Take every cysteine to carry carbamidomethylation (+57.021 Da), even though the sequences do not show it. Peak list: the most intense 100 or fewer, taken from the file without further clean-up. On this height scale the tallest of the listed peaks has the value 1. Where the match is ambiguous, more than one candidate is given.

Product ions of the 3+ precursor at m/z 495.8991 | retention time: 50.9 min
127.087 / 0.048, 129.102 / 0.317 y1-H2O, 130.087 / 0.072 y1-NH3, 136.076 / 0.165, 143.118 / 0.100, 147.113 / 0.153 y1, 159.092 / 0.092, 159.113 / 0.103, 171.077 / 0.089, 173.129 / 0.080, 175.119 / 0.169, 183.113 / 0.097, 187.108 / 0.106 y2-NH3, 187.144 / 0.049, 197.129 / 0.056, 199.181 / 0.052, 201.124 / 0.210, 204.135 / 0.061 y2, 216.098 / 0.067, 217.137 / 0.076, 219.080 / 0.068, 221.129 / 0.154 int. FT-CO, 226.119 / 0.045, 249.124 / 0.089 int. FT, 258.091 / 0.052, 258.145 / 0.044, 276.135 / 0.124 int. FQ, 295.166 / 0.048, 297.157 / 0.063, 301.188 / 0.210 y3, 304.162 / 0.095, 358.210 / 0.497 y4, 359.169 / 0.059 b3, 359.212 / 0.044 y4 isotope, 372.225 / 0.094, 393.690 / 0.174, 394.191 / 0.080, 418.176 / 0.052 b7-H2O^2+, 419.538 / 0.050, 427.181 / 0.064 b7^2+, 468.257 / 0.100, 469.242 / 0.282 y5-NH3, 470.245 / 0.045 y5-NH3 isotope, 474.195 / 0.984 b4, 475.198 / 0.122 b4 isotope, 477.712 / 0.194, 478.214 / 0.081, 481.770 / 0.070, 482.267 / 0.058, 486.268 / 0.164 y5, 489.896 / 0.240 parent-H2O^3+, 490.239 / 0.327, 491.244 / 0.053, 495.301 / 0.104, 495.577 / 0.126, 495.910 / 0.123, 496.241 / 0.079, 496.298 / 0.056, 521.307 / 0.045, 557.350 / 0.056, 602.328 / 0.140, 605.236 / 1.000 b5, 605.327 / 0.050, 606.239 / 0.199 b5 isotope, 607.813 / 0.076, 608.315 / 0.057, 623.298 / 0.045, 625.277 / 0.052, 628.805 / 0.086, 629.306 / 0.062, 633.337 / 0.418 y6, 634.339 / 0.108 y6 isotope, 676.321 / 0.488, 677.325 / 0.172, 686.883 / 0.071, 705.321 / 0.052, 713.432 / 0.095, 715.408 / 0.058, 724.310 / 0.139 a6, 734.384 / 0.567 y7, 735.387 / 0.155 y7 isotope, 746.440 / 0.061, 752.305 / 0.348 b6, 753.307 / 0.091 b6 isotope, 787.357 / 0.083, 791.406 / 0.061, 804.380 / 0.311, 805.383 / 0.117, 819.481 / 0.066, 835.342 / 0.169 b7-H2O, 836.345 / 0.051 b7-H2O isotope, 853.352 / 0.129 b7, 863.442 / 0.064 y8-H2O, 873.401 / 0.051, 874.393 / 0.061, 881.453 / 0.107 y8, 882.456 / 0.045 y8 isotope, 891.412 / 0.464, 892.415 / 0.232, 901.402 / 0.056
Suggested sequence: RSDDMFTFQGPGK
P(correct): 99%
Could also be: none found
Modified residues: none; Matched intensity: 52%; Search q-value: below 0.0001; Measured neutral mass: 1484.675 Da; Residues the ladder does not order: R1-D3
Probably mixed in: VSQWWER/2 at m/z 495.74, with 175.119 is y1, 304.162 is y2, 490.239 is y3, 676.321 is y4, 804.380 is y5, 891.412 is y6

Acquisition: Sample source (organism): Cricetulus griseus. Sample conditions: strain: CHO-K1GS (non-antibody producing); material: cell pellet; medium: CD FortiCHO with 4 mM L-glutamine; treatment: cycloheximide before harvest; dose: 100 µg/ml for 5 min; time: 96 h (exponential phase). Digestion was done with trypsin. Measured on Orbitrap Eclipse (HCD).